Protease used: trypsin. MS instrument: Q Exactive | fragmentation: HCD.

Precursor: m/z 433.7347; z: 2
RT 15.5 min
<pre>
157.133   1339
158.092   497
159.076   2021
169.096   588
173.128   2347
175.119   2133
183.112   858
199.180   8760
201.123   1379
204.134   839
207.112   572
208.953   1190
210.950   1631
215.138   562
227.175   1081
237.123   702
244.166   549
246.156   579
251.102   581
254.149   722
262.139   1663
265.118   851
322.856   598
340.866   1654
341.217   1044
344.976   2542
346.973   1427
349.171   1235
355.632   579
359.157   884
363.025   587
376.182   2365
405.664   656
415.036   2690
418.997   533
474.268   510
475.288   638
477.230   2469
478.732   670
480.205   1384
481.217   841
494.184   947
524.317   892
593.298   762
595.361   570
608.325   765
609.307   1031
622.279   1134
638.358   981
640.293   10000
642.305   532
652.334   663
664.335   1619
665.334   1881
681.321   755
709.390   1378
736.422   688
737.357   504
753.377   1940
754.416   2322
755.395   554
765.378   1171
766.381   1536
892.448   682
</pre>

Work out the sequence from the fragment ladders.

Precursor m/z 433.7347, charge 2+, neutral mass 865.455 Da.

The y series goes from the C-terminus, and its starting value is water plus a proton (19.018):
y2 262.139: +243.121 = perhaps D + K, or R + S (order unknown)
y3 376.182: +114.043 = N
y4 477.230: +101.048 = T
y5 640.293: +163.063 = Y
y6 753.377: +113.084 = L/I
Between the last y ion and the whole peptide (MH+): 113.09 = L/I

So far the sequence reads LLYTN<gap 243.121>, with masses in place of the unread parts. Leu and Ile weigh the same, so both are written L.

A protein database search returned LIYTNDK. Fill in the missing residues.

Gap 243.121 -> DK (243.122)
Whole peptide: calculated 865.455 Da, measured 865.455.

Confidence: 98%
Assigned peaks:
m/z 640.293: y5
m/z 199.180: a2
m/z 477.230: y4
m/z 376.182: y3
m/z 753.377: y6
m/z 262.139: y2
m/z 622.279: y5-H2O
m/z 227.175: b2
m/z 494.184: YTND internal
m/z 359.157: y3-NH3
Likely interfering peptide: VTAIMSDK (2+, m/z 432.73): b2 201.123, y3 349.171, y5 593.298, y6 664.335, y7 765.378